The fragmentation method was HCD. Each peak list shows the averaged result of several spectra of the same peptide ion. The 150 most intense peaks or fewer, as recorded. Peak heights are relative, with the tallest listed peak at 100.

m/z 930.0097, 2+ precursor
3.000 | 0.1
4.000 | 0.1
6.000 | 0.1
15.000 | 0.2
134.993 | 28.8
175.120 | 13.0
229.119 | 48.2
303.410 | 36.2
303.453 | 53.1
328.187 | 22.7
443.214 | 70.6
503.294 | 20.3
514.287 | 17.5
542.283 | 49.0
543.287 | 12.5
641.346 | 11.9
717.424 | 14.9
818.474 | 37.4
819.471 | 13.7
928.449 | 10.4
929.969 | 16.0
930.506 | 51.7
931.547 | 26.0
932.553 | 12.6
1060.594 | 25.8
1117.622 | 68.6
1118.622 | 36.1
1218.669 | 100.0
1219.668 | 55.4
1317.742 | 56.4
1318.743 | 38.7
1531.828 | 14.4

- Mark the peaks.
  175.120 y_1 +R, 503.294 y_4 +QSL, 717.424 y_6 +TI, 818.474 y_7 +T, 1060.594 y_9 +EI, 1117.622 y_10 +G, 1218.669 y_11 +T, 1317.742 y_12 +V, 1531.828 y_14 +DV, 229.119 b_2 +DL, 328.187 b_3 +V, 443.214 b_4 +D, 542.283 b_5 +V, 641.346 b_6 +V, 514.287 a_5, 543.287 b_5 13C, 819.471 y_7 13C, 1118.622 y_10 13C, 1219.668 y_11 13C, 1318.743 y_12 13C

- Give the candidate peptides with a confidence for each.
  DLVDVVTGEITTIQSLR
Assignment confidence: 0.99